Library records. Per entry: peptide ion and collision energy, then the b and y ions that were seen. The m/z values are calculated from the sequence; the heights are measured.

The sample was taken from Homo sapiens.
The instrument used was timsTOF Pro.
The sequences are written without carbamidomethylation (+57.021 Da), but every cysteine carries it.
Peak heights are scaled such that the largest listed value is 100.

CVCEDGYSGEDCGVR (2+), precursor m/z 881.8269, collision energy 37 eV
m/z:260.106 | height:100 | label:b2
m/z:721.228 | height:77 | label:b6
m/z:884.291 | height:72 | label:b7
m/z:664.207 | height:64 | label:b5
m/z:879.362 | height:53 | label:y8
m/z:549.180 | height:47 | label:b4
m/z:491.239 | height:42 | label:y4
m/z:792.331 | height:20 | label:y7

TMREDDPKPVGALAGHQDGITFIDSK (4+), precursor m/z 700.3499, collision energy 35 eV
m/z:748.293 | height:100 | label:b6
m/z:349.172 | height:63 | label:y3
m/z:815.415 | height:60 | label:y16(2+)
m/z:845.346 | height:57 | label:b7
m/z:649.314 | height:56 | label:b12(2+)
m/z:710.372 | height:49 | label:y6
m/z:1283.648 | height:44 | label:y24(2+)
m/z:913.476 | height:33 | label:y18(2+)
m/z:880.477 | height:27 | label:y8
m/z:1317.643 | height:27 | label:y12
m/z:633.266 | height:24 | label:b5
m/z:973.441 | height:22 | label:b8
m/z:1388.680 | height:21 | label:y13
m/z:518.239 | height:16 | label:b4

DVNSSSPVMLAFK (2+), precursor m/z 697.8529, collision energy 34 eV
m/z:892.496 | height:100 | label:y8
m/z:329.146 | height:99 | label:b3
m/z:478.302 | height:92 | label:y4
m/z:294.181 | height:82 | label:y2
m/z:365.218 | height:77 | label:y3
m/z:1066.560 | height:71 | label:y10
m/z:708.411 | height:69 | label:y6
m/z:805.464 | height:68 | label:y7
m/z:917.403 | height:62 | label:b9
m/z:609.343 | height:56 | label:y5
m/z:979.528 | height:55 | label:y9
m/z:1180.603 | height:19 | label:y11

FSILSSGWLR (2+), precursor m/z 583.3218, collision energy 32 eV
m/z:705.368 | height:100 | label:y6
m/z:818.452 | height:96 | label:y7
m/z:618.336 | height:49 | label:y5
m/z:931.536 | height:42 | label:y8
m/z:1018.568 | height:30 | label:y9

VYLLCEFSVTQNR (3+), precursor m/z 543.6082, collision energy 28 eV
m/z:263.139 | height:100 | label:b2
m/z:518.268 | height:88 | label:y4
m/z:376.223 | height:60 | label:b3
m/z:851.437 | height:58 | label:y7
m/z:617.337 | height:54 | label:y5
m/z:704.369 | height:54 | label:y6
m/z:417.220 | height:42 | label:y3
m/z:289.162 | height:38 | label:y2
m/z:649.338 | height:33 | label:b5
m/z:489.307 | height:32 | label:b4
m/z:980.480 | height:26 | label:y8
m/z:1140.510 | height:16 | label:y9